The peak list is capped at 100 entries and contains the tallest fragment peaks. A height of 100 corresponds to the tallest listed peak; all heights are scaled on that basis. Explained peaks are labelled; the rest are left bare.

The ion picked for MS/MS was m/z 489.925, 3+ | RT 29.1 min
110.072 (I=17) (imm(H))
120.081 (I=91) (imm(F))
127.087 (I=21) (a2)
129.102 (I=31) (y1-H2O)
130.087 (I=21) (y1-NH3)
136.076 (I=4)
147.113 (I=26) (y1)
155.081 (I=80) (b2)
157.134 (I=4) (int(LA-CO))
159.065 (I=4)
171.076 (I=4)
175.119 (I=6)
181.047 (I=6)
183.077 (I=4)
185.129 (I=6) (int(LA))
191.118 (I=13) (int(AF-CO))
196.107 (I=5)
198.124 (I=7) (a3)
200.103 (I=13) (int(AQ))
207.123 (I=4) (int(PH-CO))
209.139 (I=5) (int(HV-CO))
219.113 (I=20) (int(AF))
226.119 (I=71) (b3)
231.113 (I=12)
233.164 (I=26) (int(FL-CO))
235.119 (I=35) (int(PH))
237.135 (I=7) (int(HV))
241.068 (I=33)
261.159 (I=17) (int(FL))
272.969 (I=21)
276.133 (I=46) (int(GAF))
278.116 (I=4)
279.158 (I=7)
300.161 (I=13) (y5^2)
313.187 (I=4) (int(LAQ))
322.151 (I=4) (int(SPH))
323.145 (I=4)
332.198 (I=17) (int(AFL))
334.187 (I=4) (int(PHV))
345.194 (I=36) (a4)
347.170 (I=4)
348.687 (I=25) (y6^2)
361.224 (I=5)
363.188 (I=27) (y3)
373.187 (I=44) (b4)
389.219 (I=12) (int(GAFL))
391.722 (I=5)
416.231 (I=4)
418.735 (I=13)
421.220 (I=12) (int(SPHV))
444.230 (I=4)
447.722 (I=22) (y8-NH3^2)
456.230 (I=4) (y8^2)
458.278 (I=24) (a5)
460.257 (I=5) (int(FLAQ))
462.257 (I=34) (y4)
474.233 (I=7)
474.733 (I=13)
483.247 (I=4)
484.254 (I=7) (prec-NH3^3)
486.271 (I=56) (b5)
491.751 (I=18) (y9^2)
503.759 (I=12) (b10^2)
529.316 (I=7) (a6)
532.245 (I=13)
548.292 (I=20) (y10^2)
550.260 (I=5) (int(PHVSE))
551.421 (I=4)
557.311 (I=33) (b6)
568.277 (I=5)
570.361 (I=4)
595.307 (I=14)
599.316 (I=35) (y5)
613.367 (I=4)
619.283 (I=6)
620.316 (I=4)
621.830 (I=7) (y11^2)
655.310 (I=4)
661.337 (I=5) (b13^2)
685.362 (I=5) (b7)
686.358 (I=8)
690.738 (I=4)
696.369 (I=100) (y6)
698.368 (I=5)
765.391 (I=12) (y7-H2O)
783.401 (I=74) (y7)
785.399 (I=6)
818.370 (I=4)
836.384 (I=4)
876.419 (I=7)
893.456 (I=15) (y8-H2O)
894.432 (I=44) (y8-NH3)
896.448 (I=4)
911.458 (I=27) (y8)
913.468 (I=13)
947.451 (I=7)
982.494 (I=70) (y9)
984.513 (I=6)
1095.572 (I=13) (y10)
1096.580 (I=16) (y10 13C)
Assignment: PGAFLAQSPHVSEK
ID confidence: very high
Alternatives: none found
Modifications: none
Molecular formula: C66H102N18O20
Monoisotopic mass: 1466.7518 Da
Cleavages seen: 11 of 13
Order not fixed by the main ion series: P1-G2, S12-E13

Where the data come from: Sample species: Homo sapiens. Proteins were cut into peptides with trypsin. MS2 fragmentation method: HCD.